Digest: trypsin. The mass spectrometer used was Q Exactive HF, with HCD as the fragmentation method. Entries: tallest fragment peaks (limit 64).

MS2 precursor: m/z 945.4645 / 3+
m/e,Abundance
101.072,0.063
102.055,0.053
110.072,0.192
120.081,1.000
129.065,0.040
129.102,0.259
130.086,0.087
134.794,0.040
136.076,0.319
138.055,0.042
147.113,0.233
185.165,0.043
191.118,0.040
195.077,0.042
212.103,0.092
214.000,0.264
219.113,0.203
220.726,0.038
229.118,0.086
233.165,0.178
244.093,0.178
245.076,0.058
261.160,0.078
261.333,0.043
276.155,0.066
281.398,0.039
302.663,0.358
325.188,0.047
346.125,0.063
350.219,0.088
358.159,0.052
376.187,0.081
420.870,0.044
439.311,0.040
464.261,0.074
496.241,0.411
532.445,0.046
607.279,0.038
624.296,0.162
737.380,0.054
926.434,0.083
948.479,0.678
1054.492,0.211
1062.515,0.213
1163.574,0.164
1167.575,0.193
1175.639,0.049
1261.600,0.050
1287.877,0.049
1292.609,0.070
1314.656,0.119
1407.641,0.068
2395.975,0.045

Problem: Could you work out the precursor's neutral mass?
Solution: Evaluating 3 × (m/z − 1.00728) gives 2833.372 Da.

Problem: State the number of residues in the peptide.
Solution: 24 residues.

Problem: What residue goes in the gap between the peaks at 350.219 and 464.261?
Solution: They sit 114.042 apart, and that matches asparagine (N) (residue mass 114.043).

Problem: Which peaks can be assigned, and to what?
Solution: y1 +K (147.113) | y2 +E (276.155) | y4 +GY (496.241) | y5 +Q (624.296) | y6 +L (737.380) | y8 +PN (948.479) | y9 +N (1062.515) | y10 +T (1163.574) | y11 +E (1292.609) | y12 +D (1407.641) | b3 +VIH (350.219) | b4 +N (464.261) | b8 (926.434) | b9 +Q (1054.492) | b10 +L (1167.575) | b11 +F (1314.656) | y1-18 (129.102) | y1-17 (130.086) | y5-17 (607.279) | a2 (185.165) | internal NP (212.103) | internal ID (229.118) | internal LF-28 (233.165) | internal DQ (244.093) | internal DE (245.076) | internal LF (261.160) | internal PNL (325.188) | internal DET (346.125) | internal IDE (358.159) | internal FID (376.187) | imm(Q) (101.072) | imm(E) (102.055) | imm(H) (110.072) | imm(F) (120.081) | imm(Y) (136.076)

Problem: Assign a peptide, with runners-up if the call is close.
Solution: VIHNPSYDQLFIDETNPNLQGYEK
Conf.: secure
Alternative assignments: n/a

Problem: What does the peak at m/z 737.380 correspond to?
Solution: m/z 737.380 is labelled y6, which refers to the last 6 residues (LQGYEK), charge 1+.

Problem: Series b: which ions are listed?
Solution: b3, b4, b8, b9, b10 and b11.

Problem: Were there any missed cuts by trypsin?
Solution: None present.

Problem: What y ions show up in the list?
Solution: y1, y2, y4, y5, y6, y8, y9, y10, y11 and y12.